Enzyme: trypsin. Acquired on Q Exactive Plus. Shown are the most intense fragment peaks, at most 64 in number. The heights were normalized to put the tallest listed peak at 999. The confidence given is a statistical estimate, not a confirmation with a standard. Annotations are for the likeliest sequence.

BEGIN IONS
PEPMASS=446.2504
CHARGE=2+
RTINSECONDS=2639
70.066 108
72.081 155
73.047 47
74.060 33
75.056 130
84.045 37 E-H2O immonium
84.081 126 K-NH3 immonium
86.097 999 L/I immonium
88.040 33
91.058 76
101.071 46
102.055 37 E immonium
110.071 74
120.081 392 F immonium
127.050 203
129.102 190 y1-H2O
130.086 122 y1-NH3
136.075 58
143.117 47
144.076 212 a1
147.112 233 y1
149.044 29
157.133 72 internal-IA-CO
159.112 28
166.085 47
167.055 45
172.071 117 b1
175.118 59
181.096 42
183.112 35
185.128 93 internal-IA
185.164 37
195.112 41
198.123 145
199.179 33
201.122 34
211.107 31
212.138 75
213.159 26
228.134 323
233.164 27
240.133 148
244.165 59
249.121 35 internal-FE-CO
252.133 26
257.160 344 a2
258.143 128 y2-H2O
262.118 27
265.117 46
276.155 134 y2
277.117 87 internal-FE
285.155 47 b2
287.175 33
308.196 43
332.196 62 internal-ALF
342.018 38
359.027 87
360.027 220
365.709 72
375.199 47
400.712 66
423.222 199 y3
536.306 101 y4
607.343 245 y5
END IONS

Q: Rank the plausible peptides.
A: (cam)-NIALFEK
Certainty: 0.90
Close rivals: none in contention

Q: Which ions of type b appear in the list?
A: b1 and b2.